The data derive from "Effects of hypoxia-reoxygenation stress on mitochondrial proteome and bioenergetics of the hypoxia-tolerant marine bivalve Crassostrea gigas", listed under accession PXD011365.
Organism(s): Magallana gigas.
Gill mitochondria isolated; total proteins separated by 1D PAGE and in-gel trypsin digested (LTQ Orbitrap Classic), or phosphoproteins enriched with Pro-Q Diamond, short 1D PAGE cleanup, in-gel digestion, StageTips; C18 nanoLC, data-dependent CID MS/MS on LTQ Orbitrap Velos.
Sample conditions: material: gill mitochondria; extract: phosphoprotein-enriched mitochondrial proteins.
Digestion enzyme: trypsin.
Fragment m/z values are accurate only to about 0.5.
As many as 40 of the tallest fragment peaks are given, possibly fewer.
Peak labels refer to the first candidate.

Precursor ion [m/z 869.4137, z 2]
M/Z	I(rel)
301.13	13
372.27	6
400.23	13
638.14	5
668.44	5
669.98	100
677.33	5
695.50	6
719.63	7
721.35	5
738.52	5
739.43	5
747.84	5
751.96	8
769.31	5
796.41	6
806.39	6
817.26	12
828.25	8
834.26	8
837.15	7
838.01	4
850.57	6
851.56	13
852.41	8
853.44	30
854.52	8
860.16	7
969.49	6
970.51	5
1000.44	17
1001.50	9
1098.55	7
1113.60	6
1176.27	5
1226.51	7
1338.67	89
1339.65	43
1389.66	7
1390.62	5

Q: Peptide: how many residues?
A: The peptide is 17 residues long.

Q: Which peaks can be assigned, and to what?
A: y6 (668.44); y7 (739.43); y8 (796.41); y9 (853.44); y10 (1000.44); y11 (1113.60); y13 (1338.67); y13++ (669.98); y14++ (719.63); y15++ (747.84); b3 (301.13); b4 (400.23); b7 (738.52); b14 (1389.66); a4 (372.27); y9 iso1 (854.52); y10 iso1 (1001.50); y13 iso1 (1339.65); b14 iso1 (1390.62)

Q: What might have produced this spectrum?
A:
1. NEGVPQLFGGATM(+15.99)ASSR, probability 0.99